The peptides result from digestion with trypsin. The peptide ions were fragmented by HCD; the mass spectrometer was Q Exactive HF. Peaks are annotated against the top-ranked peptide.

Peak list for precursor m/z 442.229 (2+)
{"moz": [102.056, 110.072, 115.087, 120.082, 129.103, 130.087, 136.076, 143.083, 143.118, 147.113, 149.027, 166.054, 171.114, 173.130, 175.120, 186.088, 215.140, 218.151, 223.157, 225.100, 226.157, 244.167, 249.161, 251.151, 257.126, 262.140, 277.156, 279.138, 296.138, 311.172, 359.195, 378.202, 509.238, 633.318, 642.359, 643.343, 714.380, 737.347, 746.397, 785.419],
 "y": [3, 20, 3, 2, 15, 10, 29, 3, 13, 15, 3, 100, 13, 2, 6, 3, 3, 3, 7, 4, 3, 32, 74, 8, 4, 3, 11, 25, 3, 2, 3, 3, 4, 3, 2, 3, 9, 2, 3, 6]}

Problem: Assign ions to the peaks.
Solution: 102.056 (imm(E)); 110.072 (imm(H)); 129.103 (y1-H2O); 130.087 (y1-NH3); 147.113 (y1); 223.157 (a2); 251.151 (b2); 262.140 (y2); 509.238 (b4); 633.318 (y5); 737.347 (b6); 746.397 (y6)

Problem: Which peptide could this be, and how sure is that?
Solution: HLEELDK [secure, 99%]
Probably mixed in: VAANAVDPK, charge 2, m/z 442.75; its peaks: 171.114 (b2); 244.167 (y2); 359.195 (y3); 643.343 (y6); 714.380 (y7); 785.419 (y8)